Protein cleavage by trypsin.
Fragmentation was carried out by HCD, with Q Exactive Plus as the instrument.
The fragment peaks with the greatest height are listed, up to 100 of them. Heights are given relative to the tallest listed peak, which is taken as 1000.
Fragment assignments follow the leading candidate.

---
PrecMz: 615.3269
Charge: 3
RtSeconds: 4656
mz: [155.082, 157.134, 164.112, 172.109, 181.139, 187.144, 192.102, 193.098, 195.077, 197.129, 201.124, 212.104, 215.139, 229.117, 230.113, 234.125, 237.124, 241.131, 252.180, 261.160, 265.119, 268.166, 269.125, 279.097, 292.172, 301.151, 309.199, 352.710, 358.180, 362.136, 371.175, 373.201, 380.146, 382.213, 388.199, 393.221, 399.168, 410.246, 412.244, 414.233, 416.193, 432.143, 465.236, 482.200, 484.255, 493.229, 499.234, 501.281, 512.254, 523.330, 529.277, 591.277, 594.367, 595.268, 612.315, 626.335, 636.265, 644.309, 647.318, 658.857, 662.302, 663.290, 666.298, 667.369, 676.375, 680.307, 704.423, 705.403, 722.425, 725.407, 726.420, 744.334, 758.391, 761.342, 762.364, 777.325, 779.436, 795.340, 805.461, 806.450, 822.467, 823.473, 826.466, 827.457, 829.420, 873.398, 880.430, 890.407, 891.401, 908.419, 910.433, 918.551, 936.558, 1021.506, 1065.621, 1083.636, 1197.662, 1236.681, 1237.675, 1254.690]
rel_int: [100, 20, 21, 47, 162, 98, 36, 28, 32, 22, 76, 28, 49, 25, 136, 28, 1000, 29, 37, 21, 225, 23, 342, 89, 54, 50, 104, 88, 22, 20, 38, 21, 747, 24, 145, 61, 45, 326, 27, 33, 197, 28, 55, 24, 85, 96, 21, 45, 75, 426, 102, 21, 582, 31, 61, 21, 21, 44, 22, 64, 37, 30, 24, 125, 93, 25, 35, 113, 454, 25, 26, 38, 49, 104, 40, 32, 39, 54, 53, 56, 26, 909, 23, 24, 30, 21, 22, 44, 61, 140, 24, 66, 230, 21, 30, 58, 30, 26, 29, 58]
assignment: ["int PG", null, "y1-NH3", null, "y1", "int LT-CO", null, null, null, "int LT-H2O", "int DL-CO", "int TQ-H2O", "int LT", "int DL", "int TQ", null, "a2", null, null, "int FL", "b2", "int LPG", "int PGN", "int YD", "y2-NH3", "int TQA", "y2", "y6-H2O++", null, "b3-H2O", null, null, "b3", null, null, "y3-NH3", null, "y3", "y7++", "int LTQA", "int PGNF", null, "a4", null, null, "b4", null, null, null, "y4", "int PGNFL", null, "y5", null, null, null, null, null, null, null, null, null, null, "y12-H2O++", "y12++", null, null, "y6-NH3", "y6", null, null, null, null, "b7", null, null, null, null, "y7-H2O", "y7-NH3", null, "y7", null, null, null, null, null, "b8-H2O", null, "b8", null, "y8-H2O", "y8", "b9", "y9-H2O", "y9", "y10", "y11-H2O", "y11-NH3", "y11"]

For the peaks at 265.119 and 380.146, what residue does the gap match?
The interval measures 115.027 and matches aspartate (D), residue mass 115.027.

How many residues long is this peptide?
Number of residues: 16.

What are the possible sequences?
TYDLPGNFLTQALTQR(+6.02) [99%]

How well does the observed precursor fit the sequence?
The deviation from the calculated m/z of 615.3263 is +0.9 ppm.

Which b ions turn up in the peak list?
b2, b3, b4, b7, b8 and b9.